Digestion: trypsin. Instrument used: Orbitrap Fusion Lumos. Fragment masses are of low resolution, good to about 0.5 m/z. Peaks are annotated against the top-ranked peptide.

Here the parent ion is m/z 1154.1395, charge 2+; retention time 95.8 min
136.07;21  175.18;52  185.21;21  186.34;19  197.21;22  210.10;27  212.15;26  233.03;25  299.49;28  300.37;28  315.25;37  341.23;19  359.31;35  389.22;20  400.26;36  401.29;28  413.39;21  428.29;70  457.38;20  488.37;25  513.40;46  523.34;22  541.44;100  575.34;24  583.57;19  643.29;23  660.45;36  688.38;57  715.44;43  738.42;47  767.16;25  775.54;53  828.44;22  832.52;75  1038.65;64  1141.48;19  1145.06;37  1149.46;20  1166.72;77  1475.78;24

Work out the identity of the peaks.
175.18 y1+; 315.25 b3+; 341.23 y3-H2O+; 359.31 y3+; 428.29 b4+; 488.37 y4+; 513.40 a5+; 523.34 b5-H2O+; 541.44 b5+; 660.45 a6+; 688.38 b6+; 715.44 y6+; 738.42 y13++; 767.16 y14++; 775.54 b7+; 828.44 y7+; 832.52 b8+; 1038.65 y9+; 1145.06 p-H2O++; 1166.72 y10+; 1475.78 y13+

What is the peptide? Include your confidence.
KGELLFSGPPDQPLLNIEAIR
Confidence in the match: 99%

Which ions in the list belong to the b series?
b3, b4, b5, b6, b7 and b8.

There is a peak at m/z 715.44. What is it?
m/z 715.44 corresponds to y6+, i.e. the last 6 residues (NIEAIR), charge 1+.

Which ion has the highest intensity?
m/z 541.44 corresponds to b5+, i.e. the first 5 residues (KGELL), charge 1+.

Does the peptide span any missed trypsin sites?
No cut occurred after K1, so the count is 1.